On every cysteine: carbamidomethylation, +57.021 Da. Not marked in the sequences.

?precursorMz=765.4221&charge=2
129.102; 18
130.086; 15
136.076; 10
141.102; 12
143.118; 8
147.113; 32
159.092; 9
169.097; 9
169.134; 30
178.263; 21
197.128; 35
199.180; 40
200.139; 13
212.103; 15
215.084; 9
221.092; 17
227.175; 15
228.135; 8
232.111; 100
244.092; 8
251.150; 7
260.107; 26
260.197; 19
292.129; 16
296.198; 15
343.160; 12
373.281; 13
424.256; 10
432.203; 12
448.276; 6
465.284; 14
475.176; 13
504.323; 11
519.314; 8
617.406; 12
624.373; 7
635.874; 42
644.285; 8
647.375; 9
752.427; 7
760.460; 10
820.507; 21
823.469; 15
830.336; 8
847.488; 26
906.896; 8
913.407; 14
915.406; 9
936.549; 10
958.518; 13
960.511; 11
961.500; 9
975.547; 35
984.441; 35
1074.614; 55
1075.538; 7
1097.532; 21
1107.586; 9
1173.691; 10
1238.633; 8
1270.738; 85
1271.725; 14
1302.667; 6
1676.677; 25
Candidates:
1) CVPVVQSLQALTSK (very high)
Formula: C66H116N18O21S
Theoretical neutral mass: 1528.8283 Da
Mass error: +0.9 ppm
Intensity explained: 53%
Cleavages seen: 10 of 13
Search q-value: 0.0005
Protein match: ATP-dependent DNA helicase DDX31 (Ddx31, Q6NZQ2)
Location: 159-172
Observed mass: 1528.830 Da
Stretches of unproven order: C1-V2, L11-S13
Peak identities:
232.111 a2
1270.738 y12
1074.614 y10
635.874 y12 2+
975.547 y9
197.128 int VP
147.113 y1
169.134 int VP-CO
847.488 y8
260.107 b2
129.102 y1-H2O
296.198 int VPV
130.086 y1-NH3
200.139 int VQ-CO
958.518 y9-NH3
760.460 y7
424.256 int PVVQ
1173.691 y11
647.375 y6
228.135 int VQ
519.314 y5
624.373 int PVVQSL
448.276 y4

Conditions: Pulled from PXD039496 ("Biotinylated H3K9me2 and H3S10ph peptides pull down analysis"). Sample source (organism): Mus musculus. Sample details: strain: EGFP-SSC cell line; material: spermatogonial stem cell lysate; treatment: H3S10ph peptide bait; time: 48 h differentiation co-culture; extract: biotin-streptavidin peptide pull-down, on-bead digest. The proteins were cleaved with trypsin. MS used: Orbitrap Fusion Lumos. Multiply charged fragments may be listed at their singly charged m/z, since the data were charge-deconvoluted.